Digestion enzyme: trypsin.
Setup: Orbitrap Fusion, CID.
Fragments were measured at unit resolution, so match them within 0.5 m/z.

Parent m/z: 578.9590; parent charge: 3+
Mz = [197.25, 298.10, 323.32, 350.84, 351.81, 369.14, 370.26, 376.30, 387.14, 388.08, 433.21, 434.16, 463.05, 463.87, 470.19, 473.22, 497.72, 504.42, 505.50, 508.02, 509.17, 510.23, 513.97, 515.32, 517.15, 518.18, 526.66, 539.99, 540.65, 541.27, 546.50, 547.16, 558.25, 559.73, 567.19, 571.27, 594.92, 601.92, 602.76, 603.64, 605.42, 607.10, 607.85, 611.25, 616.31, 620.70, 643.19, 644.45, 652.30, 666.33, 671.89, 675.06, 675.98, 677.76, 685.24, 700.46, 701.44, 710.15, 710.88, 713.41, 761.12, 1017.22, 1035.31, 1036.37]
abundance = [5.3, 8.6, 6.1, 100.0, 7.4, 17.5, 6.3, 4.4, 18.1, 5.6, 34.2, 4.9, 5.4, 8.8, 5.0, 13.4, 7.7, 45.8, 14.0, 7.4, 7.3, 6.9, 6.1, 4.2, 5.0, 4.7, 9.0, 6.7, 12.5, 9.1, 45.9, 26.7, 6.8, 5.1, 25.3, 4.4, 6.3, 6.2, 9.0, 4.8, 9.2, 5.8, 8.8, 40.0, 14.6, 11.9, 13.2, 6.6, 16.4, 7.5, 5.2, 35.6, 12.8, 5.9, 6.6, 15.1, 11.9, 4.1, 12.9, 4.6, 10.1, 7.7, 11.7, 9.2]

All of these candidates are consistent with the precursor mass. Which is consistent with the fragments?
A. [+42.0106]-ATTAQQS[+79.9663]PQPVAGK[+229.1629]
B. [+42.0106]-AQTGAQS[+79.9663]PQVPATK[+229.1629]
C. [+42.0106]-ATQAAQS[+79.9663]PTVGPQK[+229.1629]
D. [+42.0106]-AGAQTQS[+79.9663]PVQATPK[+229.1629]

A, i.e. [+42.0106]-ATTAQQS[+79.9663]PQPVAGK[+229.1629].

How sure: very high
Assignments:
ion	m/z
y1	376.30
y2	433.21
y3	504.42
y5	700.46
y5++	350.84
y8++	547.16
y9++	611.25
y10++	675.06
y12++	761.12
b4	387.14
b5	515.32
b6	643.19
b9	1035.31
b11++	616.31
y8-H3PO4++	497.72
b3-H2O	298.10
b4-H2O	369.14
b12-H3PO4++	602.76
b11-H3PO4++ or b10++	567.19
precursor-H3PO4+++	546.50
b4-H2O M+1	370.26
b4 M+1	388.08
y2 M+1	434.16
y3 M+1	505.50
b9 M+1	1036.37